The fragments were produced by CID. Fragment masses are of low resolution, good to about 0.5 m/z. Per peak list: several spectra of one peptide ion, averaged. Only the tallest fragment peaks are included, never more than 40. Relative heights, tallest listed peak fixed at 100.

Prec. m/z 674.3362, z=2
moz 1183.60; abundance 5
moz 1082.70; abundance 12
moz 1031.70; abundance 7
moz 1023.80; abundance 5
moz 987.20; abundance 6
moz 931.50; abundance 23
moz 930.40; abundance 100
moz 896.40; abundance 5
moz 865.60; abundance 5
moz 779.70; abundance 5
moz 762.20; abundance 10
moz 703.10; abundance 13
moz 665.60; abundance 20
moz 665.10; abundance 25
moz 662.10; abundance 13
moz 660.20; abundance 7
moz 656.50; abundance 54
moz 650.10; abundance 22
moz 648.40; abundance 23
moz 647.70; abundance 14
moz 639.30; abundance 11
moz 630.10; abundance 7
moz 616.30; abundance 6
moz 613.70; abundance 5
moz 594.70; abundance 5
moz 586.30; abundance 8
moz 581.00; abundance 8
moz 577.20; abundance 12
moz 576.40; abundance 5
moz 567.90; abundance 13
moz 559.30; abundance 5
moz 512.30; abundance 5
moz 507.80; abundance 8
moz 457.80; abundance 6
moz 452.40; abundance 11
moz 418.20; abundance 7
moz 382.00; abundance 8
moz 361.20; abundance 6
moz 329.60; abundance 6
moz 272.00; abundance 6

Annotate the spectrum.
y_3 = 452.40; y_5 = 648.40; y_6 = 762.20; y_6(2+) = 382.00; y_8 = 930.40; b_5 = 418.20; b_7 = 586.30; b_10 = 896.40; parent-18(2+) = 665.10; y_8 M+1 = 931.50

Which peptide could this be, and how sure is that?
SAASTPANPVYNR
P(correct): 0.99

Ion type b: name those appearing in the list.
b5, b7 and b10.

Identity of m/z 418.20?
The identity of the m/z 418.20 peak is b_5: the first 5 residues (SAAST), charge 1+.

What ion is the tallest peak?
That peak, m/z 930.40, is y_8: the last 8 residues (PANPVYNR), charge 1+.